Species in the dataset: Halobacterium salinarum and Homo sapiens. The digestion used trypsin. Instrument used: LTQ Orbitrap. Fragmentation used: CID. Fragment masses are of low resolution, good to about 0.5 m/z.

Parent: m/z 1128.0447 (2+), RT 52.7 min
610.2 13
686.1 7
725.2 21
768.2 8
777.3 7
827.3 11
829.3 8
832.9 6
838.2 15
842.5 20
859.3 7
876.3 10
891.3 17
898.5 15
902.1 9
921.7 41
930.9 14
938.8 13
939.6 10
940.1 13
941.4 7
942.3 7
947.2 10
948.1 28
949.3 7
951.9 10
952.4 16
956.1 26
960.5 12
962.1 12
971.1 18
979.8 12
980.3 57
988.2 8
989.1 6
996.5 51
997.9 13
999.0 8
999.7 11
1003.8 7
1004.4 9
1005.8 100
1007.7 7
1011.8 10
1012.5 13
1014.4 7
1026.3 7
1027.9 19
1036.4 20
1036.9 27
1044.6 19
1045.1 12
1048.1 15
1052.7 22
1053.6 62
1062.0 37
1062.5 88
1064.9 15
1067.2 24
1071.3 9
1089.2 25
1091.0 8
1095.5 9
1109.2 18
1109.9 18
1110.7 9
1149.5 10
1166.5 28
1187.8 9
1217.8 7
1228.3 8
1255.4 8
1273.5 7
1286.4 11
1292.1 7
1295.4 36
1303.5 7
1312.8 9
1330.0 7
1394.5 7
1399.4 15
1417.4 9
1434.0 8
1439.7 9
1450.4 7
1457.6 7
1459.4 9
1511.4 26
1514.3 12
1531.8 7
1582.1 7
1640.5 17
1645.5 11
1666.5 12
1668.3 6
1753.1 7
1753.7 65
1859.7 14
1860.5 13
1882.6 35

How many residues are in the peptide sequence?
The peptide has 19 residues.

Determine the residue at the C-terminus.
Leucine or isoleucine, L/I.

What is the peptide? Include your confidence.
MEHLVDINDVESEEIEQLL (0.99)

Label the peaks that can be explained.
| m/z | ion |
|---|---|
| 610.2 | b5 |
| 725.2 | b6 |
| 838.2 | b7 |
| 942.3 | y8-H2O |
| 952.4 | b8 |
| 960.5 | y8 |
| 997.9 | y17^2 |
| 1005.8 | b17^2 |
| 1053.6 | y18-H2O^2 or b18-H2O^2 |
| 1062.5 | y18^2 or b18^2 |
| 1067.2 | b9 |
| 1071.3 | y9-H2O |
| 1089.2 | y9 |
| 1166.5 | b10 |
| 1286.4 | y11-NH3 |
| 1295.4 | b11 |
| 1303.5 | y11 |
| 1417.4 | y12 |
| 1511.4 | b13 |
| 1640.5 | b14 |
| 1645.5 | y14 |
| 1753.7 | b15 |
| 1882.6 | b16 |

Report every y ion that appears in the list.
y8, y9, y11, y12, y14 and y17.

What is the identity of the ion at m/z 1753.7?
Assignment for m/z 1753.7: b15, i.e. the first 15 residues (MEHLVDINDVESEEI), charge 1+.

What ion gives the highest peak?
The ion observed at m/z 1005.8 is b17^2. It represents the first 17 residues (MEHLVDINDVESEEIEQ), charge 2+.